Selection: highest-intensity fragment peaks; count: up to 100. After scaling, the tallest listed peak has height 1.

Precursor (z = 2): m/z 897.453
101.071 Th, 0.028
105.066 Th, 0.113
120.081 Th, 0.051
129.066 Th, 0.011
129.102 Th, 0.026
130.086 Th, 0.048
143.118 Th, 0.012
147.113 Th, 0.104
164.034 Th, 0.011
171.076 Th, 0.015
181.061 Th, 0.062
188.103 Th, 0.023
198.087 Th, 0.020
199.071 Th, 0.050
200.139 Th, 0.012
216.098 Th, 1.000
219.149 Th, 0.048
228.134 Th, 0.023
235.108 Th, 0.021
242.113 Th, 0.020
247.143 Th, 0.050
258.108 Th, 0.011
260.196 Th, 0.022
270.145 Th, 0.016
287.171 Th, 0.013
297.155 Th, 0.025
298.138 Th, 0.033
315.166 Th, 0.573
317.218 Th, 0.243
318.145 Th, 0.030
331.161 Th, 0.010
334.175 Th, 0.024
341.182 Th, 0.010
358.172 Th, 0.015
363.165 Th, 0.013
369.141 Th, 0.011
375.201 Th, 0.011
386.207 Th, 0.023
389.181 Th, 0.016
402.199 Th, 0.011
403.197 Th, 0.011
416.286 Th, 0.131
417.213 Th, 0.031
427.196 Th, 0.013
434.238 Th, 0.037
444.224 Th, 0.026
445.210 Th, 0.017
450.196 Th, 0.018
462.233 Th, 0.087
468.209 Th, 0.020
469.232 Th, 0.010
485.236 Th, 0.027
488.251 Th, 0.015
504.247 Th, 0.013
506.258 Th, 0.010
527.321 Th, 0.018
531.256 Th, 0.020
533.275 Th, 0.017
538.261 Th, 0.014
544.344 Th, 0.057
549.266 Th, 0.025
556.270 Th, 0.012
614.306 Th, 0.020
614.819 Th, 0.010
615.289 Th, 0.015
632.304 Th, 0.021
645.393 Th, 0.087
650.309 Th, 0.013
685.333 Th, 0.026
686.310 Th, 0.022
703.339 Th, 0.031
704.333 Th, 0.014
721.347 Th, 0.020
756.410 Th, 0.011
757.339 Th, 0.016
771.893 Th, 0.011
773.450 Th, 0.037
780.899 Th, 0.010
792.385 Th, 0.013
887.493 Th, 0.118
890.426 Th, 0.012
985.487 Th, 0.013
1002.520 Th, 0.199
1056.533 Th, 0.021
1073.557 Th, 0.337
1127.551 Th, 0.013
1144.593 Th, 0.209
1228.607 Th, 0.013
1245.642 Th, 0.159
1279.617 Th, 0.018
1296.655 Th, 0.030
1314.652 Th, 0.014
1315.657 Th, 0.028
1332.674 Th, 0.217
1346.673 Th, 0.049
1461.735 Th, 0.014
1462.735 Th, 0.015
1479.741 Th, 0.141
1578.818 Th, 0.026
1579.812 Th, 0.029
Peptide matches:
* SQVFSTAADNQTQVGIK | 0.99
Elemental formula: C76H124N22O28 | Matched intensity: 85% | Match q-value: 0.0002 | Protein match: Heat shock protein (BN1205_000570, B6KHU4) | Residues: 523-539 | Precursor neutral mass: 1792.891 Da | Order taken from the database: S1-Q2
Assignments:
101.071 immonium Q
120.081 immonium F
129.102 y1-H2O
130.086 y1-NH3
147.113 y1
188.103 a2
198.087 b2-H2O
199.071 b2-NH3
200.139 internal QV-CO
216.098 b2
219.149 internal VF-CO
228.134 internal QV
235.108 internal FS
247.143 internal VF
258.108 internal AAD
260.196 y2
287.171 a3
297.155 b3-H2O
298.138 b3-NH3
315.166 b3
317.218 y3
331.161 internal STAA
334.175 internal VFS
358.172 internal QTQ
375.201 internal QVF
416.286 y4
434.238 a4
444.224 b4-H2O
445.210 b4-NH3
462.233 b4
527.321 y5-NH3
531.256 b5-H2O
544.344 y5
549.266 b5
632.304 b6-H2O
645.393 y6
650.309 b6
703.339 b7-H2O
721.347 b7
773.450 y7
780.899 y15-H2O(2+)
792.385 b8
887.493 y8
985.487 y9-NH3
1002.520 y9
1056.533 y10-NH3
1073.557 y10
1144.593 y11
1228.607 y12-NH3
1245.642 y12
1314.652 y13-H2O
1315.657 y13-NH3
1332.674 y13
1461.735 y14-H2O
1462.735 y14-H2O isotope
1479.741 y14
1578.818 y15
1579.812 y15 isotope

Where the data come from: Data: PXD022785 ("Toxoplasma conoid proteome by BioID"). The biological material was derived from Toxoplasma gondii RH. About 2 billion tachyzoites given 150 µM biotin for 24 h, lysed in RIPA, streptavidin magnetic bead enrichment, on-bead trypsin digestion, C18 desalting; nano-UPLC C18 30-min gradient, Q Exactive DDA top-20 HCD, positive mode. Sample details: strain: RH Δku80 TATi; material: tachyzoites; treatment: biotin; dose: 150 µM; time: 24 h; medium: ED1 medium in human foreskin fibroblasts; extract: streptavidin pulldown. enzyme=trypsin. The spectra were recorded on Q Exactive.